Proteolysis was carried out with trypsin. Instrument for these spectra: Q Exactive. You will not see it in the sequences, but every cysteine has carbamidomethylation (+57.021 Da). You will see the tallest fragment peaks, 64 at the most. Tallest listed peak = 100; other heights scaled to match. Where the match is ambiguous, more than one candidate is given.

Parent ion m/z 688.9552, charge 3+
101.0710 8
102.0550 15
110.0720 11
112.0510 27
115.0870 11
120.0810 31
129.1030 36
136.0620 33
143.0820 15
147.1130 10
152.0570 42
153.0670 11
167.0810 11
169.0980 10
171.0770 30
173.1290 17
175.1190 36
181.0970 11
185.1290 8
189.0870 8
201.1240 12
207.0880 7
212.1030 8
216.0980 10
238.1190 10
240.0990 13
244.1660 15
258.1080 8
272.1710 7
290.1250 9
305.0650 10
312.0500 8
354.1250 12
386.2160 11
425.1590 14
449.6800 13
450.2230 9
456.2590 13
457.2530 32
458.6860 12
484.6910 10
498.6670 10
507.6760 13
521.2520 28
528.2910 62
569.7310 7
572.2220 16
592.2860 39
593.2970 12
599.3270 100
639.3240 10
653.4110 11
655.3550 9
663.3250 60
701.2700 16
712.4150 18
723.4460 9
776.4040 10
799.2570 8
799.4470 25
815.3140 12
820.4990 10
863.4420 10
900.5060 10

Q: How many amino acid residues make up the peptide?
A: Its length is 18 residues.

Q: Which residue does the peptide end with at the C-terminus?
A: It is arginine (R).

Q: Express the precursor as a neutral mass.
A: 2063.844 Da, found by subtracting 1.00728 from the m/z and multiplying the difference by 3.

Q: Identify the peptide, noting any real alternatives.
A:
1. S[Phospho]HM[Oxidation]AFENTSTSIAAAQM[Oxidation]R (99%)

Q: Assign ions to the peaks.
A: {"599.3270": "y(6)-CH4SO", "528.2910": "y(5)-CH4SO", "663.3250": "y(6)", "592.2860": "y(5)", "175.1190": "y(1)", "457.2530": "y(4)-CH4SO", "120.0810": "Imm-F", "521.2520": "y(4)", "799.4470": "y(8)-CH4SO", "712.4150": "y(7)-CH4SO", "701.2700": "b(6)-H3PO4", "572.2220": "b(5)-H3PO4", "102.0550": "Imm-E", "425.1590": "b(4)-H3PO4", "507.6760": "b(8)++", "458.6860": "b(8)-H3PO4++", "815.3140": "b(7)-H3PO4", "354.1250": "b(3)-H3PO4", "386.2160": "y(3)-CH4SO", "153.0670": "y(2)-NH3++", "110.0720": "Imm-H", "305.0650": "b(2)", "863.4420": "y(8)", "498.6670": "b(8)-H2O++", "776.4040": "y(7)", "101.0710": "Imm-Q", "799.2570": "b(6)", "207.0880": "b(2)-H3PO4"}